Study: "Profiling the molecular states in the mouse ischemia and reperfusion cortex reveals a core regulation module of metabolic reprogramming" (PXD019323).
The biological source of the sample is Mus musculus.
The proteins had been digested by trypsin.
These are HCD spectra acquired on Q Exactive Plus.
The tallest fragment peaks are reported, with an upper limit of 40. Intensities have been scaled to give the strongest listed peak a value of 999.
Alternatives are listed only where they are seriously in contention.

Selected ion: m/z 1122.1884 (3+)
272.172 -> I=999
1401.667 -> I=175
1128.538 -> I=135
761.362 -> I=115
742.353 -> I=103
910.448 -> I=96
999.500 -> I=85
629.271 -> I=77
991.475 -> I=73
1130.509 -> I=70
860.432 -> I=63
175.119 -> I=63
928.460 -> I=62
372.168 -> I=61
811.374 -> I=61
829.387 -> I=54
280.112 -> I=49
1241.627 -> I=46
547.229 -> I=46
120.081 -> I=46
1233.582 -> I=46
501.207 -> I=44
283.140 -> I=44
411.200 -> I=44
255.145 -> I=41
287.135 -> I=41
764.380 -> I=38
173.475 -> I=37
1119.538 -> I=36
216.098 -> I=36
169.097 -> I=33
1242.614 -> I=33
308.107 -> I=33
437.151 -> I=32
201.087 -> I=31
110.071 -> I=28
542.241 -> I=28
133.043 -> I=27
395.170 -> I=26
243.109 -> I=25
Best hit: AYHEQLSVAEITNAC[Carbamidomethyl]FEPANQMVK[hydroxyisobutyryl]C[Carbamidomethyl]DPR (very likely)
Mods: carbamidomethylation on C15, hydroxyisobutyrylation on K24 and carbamidomethylation on C25
Formula: C143H222N40O48S3
Calculated mass: 3363.5322 Da
Explained intensity: 96%
Bonds covered: 19 of 27
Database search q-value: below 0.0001
Precursor neutral mass: 3363.543 Da
Order not shown by the fragments: A1-H3, T12-A14, C15-E17, P18-A19, C25-D26
Ions assigned: 110.071 [immonium H], 120.081 [immonium F], 133.043 [immonium C(cam)], 169.097 [int(PA)], 175.119 [y1], 201.087 [int(AE)], 216.098 [int(TN)], 243.109 [int(NQ)], 255.145 [y2-NH3], 272.172 [y2], 280.112 [int(C[Carbamidomethyl]F-CO)], 283.140 [int(PAN)], 287.135 [int(TNA)], 308.107 [int(C[Carbamidomethyl]F)], 372.168 [b3], 395.170 [int(HEQ)], 411.200 [int(PANQ)], 437.151 [int(C[Carbamidomethyl]FE)], 501.207 [b4], 542.241 [int(PANQM)], 547.229 [y4], 629.271 [b5], 742.353 [b6], 761.362 [y5], 764.380 [b14++], 811.374 [b7-H2O], 829.387 [b7], 860.432 [y6], 910.448 [b8-H2O], 928.460 [b8], 991.475 [y7], 999.500 [b9], 1119.538 [y8], 1128.538 [b10], 1233.582 [y9], 1241.627 [b11], 1401.667 [y11]